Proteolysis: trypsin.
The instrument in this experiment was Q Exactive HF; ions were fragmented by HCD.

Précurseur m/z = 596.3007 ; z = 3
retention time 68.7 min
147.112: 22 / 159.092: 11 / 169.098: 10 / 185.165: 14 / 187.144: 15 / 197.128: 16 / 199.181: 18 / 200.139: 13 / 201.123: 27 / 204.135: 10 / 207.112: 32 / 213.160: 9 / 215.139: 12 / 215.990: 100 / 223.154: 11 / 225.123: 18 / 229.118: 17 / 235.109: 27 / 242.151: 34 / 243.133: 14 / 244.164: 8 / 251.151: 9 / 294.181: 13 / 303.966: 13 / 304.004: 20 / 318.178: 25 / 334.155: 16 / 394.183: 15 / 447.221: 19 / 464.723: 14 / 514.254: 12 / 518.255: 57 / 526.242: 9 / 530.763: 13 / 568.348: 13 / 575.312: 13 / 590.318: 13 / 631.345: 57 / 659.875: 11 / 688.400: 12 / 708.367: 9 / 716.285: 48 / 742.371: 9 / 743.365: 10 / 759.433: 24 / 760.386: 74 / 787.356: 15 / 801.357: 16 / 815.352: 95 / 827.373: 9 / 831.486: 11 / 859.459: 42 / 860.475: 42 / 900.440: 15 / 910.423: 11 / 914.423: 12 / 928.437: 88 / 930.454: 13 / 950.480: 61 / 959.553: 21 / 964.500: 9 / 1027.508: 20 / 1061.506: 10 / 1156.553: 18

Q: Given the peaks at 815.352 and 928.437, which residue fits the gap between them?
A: The step is 113.085; leucine or isoleucine (L/I) has residue mass 113.084 and matches it.

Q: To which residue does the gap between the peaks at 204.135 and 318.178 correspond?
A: Spacing 114.043 -> asparagine (N), residue mass 114.043.

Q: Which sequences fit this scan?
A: {"EERGDEVLVELAENGK": "99%"}

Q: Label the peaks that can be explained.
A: {"y1": 147.112, "y2": 204.135, "y3": 318.178, "y4": 447.221, "y5": 518.255, "y6": 631.345, "y7": 760.386, "y8": 859.459, "b6": 716.285, "b7": 815.352, "b8": 928.437, "b8++": 464.723, "b9": 1027.508, "b9++": 514.254, "b10": 1156.553, "y7-H2O": 742.371, "y7-NH3": 743.365, "b8-H2O": 910.423, "a7": 787.356, "a8": 900.440, "internal VL-CO": 185.165, "internal EV-CO": 201.123, "internal VL": 213.160, "internal EL-CO": 215.139, "internal EL-H2O": 225.123, "internal EV": 229.118, "internal EL": 243.133}

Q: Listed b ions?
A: b6, b7, b8, b9 and b10.